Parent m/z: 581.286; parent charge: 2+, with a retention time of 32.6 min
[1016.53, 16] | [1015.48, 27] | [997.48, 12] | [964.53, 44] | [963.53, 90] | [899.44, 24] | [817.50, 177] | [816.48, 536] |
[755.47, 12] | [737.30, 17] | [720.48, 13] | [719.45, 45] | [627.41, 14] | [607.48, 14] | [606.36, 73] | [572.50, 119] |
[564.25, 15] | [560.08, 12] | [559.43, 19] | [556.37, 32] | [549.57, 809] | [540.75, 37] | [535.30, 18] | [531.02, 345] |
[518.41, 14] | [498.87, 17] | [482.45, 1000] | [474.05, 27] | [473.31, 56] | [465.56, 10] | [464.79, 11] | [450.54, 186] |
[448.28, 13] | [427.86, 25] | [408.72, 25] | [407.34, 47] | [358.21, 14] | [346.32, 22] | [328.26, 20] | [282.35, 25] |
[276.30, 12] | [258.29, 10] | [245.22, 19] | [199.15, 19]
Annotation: 328.26 b3-H2O | 346.32 b3 | 407.34 y3 | 408.72 y7²⁺ | 473.31 y8-H2O²⁺ | 482.45 y8²⁺ | 531.02 y9²⁺ | 535.30 y4 | 556.37 b5 | 572.50 prec-H2O²⁺ | 606.36 y5 | 607.48 y5 isotope | 627.41 b6 | 719.45 y6 | 720.48 y6 isotope | 755.47 b7 | 816.48 y7 | 817.50 y7 isotope | 963.53 y8 | 964.53 y8 isotope | 1015.48 b9 | 1016.53 b9 isotope
Sequence: TPM[Oxidation]PIAQMEK
How sure: high
Formula: C49H84N12O16S2; Calculated mass: 1160.5570 Da; Explained intensity: 67%

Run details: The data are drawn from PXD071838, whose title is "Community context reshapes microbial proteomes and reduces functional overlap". Peptides were generated by digestion with trypsin. Peptide fragmentation: CID. MS2 resolution: low (0.5 m/z tolerance).